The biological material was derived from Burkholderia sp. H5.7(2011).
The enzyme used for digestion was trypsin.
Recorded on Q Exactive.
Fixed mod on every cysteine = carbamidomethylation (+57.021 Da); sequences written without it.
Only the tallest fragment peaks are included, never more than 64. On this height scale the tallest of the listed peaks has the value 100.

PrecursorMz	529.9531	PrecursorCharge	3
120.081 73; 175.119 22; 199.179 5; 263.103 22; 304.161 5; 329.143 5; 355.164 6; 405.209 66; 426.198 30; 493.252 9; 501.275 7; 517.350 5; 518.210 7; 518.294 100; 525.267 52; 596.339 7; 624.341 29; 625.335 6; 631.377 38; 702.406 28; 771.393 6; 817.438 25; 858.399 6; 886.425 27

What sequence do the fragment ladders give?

Precursor neutral mass is 1586.837 Da (m/z 529.9531, charge state 3+).

Series: y; read from: C-terminus; start: water plus a proton (19.018):
y1 175.119: +156.101 = R
y2 304.161: +129.042 = E
y3 405.209: +101.048 = T
y4 518.294: +113.085 = L/I
y5 631.377: +113.083 = L/I
y6 702.406: +71.029 = A
y7 817.438: +115.032 = D
Remainder from the last y ion to MH+: 770.41 = a stretch of undetermined residues

From the N-terminus, the b series, with one proton (1.007) as its origin:
b 525.267: +524.260 = a stretch of undetermined residues
b 624.341: +99.074 = V
b 771.393: +147.052 = F
b 886.425: +115.032 = D

Partial sequence: (524.260 Da)VFDALLTER. L is written for L/I.

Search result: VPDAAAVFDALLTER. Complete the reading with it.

- VPDAAA: calculated 524.259, observed 524.260
Whole peptide: calculated 1586.830 Da, measured 1586.837.

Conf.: confident, 99%
Fragment annotation: 175.119 = y1, 304.161 = y2, 405.209 = y3, 518.294 = y4, 631.377 = y5, 702.406 = y6, 817.438 = y7, 525.267 = b6, 624.341 = b7, 771.393 = b8, 886.425 = b9, 596.339 = a7, 263.103 = int FD, 329.143 = int DAAA, 355.164 = int PDAA, 426.198 = int PDAAA, 120.081 = imm(F)